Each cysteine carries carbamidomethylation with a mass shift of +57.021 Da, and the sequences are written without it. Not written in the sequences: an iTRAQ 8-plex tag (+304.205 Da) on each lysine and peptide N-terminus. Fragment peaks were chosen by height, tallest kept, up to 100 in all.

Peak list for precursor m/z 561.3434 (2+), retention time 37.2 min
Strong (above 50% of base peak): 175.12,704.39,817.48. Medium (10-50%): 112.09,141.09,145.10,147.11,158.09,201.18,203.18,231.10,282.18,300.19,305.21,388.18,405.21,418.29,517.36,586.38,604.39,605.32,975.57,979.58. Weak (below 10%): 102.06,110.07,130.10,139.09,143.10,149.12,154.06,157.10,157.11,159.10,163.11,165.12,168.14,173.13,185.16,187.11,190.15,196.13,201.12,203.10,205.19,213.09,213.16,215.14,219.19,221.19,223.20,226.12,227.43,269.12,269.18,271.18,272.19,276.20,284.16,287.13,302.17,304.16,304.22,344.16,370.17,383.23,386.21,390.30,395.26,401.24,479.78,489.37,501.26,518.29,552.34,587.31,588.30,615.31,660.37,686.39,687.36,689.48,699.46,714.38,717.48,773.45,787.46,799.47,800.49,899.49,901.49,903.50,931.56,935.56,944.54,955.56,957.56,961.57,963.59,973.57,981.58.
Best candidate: IVSITER
Probability correct: 80%
Alternative assignments: LVSLTER, probability 20%
The I/L forms fit the peaks equally well.
Observed mass: 1120.672 Da
Ions assigned under the best match:
y1 175.12
y6 704.39
b1 418.29
y5 605.32
y3-NH3 388.18
b3 604.39
y3 405.21
b2 517.36
int. TE 231.10
b3-H2O 586.38
y1-NH3 158.09
int. VSI-H2O 282.18
int. VSI 300.19
immonium R-NH3 112.09
a1 390.30
y4 518.29
y2-NH3 287.13
int. TE-CO 203.10
y2 304.16
int. SI-CO 173.13
y6-H2O 686.39
int. SIT 302.17
y4-NH3 501.26
int. SI 201.12
int. SIT-H2O 284.16
b4-H2O 699.46
int. VSIT 401.24
immonium E 102.06
b4 717.48
y6-NH3 687.36
int. VS 187.11
a2 489.37
y5-NH3 588.30
int. IT 215.14
y1-H2O 157.11
y5-H2O 587.31
a4 689.48
int. TE-H2O 213.09
prec-H2O++ 552.34

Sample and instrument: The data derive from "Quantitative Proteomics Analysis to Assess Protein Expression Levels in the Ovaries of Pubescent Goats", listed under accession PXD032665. The sample is from Capra hircus. Experimental condition: strain: Anhui white goat; material: ovary; itraq mix: prepubertal and pubertal ovaries. The protein sample was treated with trypsin for digestion. The spectra were recorded on Q Exactive HF.